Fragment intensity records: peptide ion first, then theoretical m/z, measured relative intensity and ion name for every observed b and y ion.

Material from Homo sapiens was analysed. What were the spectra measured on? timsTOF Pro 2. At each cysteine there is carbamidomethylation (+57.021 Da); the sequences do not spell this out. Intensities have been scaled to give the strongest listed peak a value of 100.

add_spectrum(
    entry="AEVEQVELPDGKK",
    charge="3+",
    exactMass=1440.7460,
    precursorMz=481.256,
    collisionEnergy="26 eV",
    x=[272.658, 300.155, 332.229, 393.721, 429.198, 447.256, 507.285, 544.309, 557.257, 571.806, 621.340, 656.325, 657.393, 785.368, 786.436, 885.504, 1013.563],
    height=[57, 35, 38, 5, 66, 34, 21, 100, 41, 43, 23, 30, 27, 21, 46, 66, 52],
    ann=["y5++", "b3+", "y3+", "y7++", "b4+", "y4+", "y9++", "y5+", "b5+", "y10++", "y11++", "b6+", "y6+", "b7+", "y7+", "y8+", "y9+"]
)

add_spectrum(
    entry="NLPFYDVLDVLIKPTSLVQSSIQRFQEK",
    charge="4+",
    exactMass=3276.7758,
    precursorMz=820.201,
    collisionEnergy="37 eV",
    x=[625.828, 707.383, 825.944, 835.442, 874.471, 938.518, 948.526, 995.060, 1035.558, 1077.525, 1122.590, 1158.650, 1250.649, 1264.726, 1403.771],
    height=[85, 80, 99, 71, 63, 50, 100, 81, 48, 72, 60, 72, 96, 93, 73],
    ann=["y10++", "y5+", "y14++", "y6+", "y15++", "y16++", "y7+", "y17++", "y8+", "b9+", "y9+", "y20++", "y10+", "y22++", "y24++"]
)

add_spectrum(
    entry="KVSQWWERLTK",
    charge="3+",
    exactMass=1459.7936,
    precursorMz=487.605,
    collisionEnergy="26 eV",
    x=[323.698, 361.245, 416.737, 443.261, 509.777, 517.346, 550.785, 573.806, 607.327, 617.322, 629.341, 646.388, 657.851, 666.857, 815.420, 832.468, 1018.547, 1146.605],
    height=[47, 23, 32, 33, 35, 27, 47, 6, 13, 68, 24, 79, 90, 100, 15, 39, 36, 16],
    ann=["y5++", "y3+", "y6++", "b4+", "y7++", "y4+", "b8++", "y8++", "b9++", "y9++", "b5+", "y5+", "b10++", "y10++", "b6+", "y6+", "y7+", "y8+"]
)

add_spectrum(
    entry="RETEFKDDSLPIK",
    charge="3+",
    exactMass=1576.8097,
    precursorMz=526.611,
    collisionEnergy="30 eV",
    x=[260.197, 357.250, 387.199, 453.719, 458.261, 470.334, 511.233, 516.241, 554.749, 557.366, 611.291, 659.817, 663.310, 672.393, 716.359, 787.420, 791.405, 906.432, 915.515, 1021.458, 1221.575],
    height=[40, 51, 45, 53, 63, 36, 30, 100, 36, 37, 45, 48, 91, 48, 31, 81, 32, 38, 27, 14, 18],
    ann=["y2+", "y3+", "b3+", "b7++", "y8++", "y4+", "b8++", "b4+", "b9++", "y5+", "b10++", "b11++", "b5+", "y6+", "b12++", "y7+", "b6+", "b7+", "y8+", "b8+", "b10+"]
)

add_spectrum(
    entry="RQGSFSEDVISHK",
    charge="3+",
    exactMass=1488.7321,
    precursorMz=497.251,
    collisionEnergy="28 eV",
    x=[284.172, 285.167, 342.188, 371.204, 429.220, 454.199, 457.733, 484.288, 531.267, 576.289, 583.356, 663.321, 667.323, 698.383, 792.363, 827.426, 907.390, 914.458, 1006.459, 1119.543],
    height=[48, 60, 32, 100, 50, 39, 37, 65, 55, 56, 29, 64, 45, 35, 23, 53, 80, 41, 33, 21],
    ann=["y2+", "b2+", "b3+", "y3+", "b4+", "b8++", "y8++", "y4+", "y9++", "b5+", "y5+", "b6+", "y12++", "y6+", "b7+", "y7+", "b8+", "y8+", "b9+", "b10+"]
)

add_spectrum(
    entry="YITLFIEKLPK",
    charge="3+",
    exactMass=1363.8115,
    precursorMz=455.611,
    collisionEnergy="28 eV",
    x=[357.250, 437.773, 485.345, 494.315, 544.839, 614.387, 727.471, 874.540, 1088.671],
    height=[84, 71, 35, 100, 47, 32, 50, 43, 61],
    ann=["y3+", "y7++", "y4+", "y8++", "y9++", "y5+", "y6+", "y7+", "y9+"]
)

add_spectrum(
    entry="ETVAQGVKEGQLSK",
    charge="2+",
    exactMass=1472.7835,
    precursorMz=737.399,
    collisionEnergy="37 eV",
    x=[330.166, 347.229, 401.203, 529.262, 532.309, 586.283, 661.352, 685.352, 789.446, 888.515, 942.489, 945.536, 999.511, 1073.595, 1127.569, 1144.632, 1240.653],
    height=[35, 89, 92, 100, 60, 83, 67, 64, 8, 47, 59, 65, 17, 36, 14, 52, 24],
    ann=["b3+", "y3+", "b4+", "b5+", "y5+", "b6+", "y6+", "b7+", "y7+", "y8+", "b9+", "y9+", "b10+", "y10+", "b11+", "y11+", "b12+"]
)

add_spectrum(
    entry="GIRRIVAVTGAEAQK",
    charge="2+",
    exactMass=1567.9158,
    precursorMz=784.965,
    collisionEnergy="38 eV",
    x=[327.214, 475.251, 483.315, 603.310, 704.357, 865.573, 973.531, 1023.642, 1094.679, 1223.722, 1242.716],
    height=[77, 92, 100, 69, 48, 37, 92, 96, 49, 50, 32],
    ann=["b3+", "y4+", "b4+", "y6+", "y7+", "b8+", "y10+", "b10+", "b11+", "b12+", "y12+"]
)

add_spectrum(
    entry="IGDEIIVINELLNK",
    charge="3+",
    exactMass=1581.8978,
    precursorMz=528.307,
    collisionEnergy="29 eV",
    x=[261.156, 415.182, 487.324, 528.266, 528.327, 616.366, 641.350, 730.409, 740.419, 843.493, 942.562],
    height=[47, 100, 52, 24, 45, 11, 25, 45, 37, 41, 32],
    ann=["y2+", "b4+", "y4+", "b5+", "y9++", "y5+", "b6+", "y6+", "b7+", "y7+", "y8+"]
)